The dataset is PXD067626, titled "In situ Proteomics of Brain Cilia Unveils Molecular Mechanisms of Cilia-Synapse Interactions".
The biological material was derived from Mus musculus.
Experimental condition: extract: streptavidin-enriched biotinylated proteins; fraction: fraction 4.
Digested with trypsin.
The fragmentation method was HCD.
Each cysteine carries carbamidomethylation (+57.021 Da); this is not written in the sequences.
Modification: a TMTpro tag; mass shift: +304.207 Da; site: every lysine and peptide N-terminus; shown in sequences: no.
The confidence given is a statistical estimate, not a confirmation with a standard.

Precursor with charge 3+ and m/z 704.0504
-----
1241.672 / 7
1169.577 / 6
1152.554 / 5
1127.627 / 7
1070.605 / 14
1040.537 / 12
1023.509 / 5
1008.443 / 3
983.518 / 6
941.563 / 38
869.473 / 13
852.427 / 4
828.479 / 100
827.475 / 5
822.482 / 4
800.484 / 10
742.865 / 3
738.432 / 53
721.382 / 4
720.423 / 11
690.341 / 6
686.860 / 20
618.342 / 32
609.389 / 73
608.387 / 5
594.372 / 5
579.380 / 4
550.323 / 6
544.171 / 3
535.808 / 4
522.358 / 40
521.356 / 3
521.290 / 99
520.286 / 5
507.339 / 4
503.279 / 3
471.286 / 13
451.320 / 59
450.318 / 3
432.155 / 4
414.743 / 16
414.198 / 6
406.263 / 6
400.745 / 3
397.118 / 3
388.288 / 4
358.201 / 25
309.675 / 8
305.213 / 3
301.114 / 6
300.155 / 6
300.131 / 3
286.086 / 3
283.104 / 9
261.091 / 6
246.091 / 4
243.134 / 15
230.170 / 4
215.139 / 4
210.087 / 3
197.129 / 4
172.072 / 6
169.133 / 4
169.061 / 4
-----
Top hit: TDPPIIEGNMESAK 0.99
Modified residues: only the fixed ones
Mass error: +1.0 ppm
Matched intensity: 79%
Cleavages seen: 12 of 13
Measured neutral mass: 2109.129 Da
Fragment ions: GN internal = 172.072, IE-CO internal = 215.139, IE internal = 243.134, NM internal = 246.091, ME internal = 261.091, EGN-H2O internal = 283.104, IEG internal = 300.155, EGN internal = 301.114, whole tag = 305.213, b1 = 406.263, IEGN internal = 414.198, EGNM internal = 432.155, y1 = 451.320, b2-H2O = 503.279, b2 = 521.290, y2 = 522.358, PPIIE internal = 550.323, y3 = 609.389, b3 = 618.342, y4-H2O = 720.423, y4 = 738.432, a5 = 800.484, b5 = 828.479, y5 = 869.473, b6 = 941.563, y6 = 983.518, y7-NH3 = 1023.509, y7 = 1040.537, b7 = 1070.605, b8 = 1127.627, y8-NH3 = 1152.554, y8 = 1169.577, b9 = 1241.672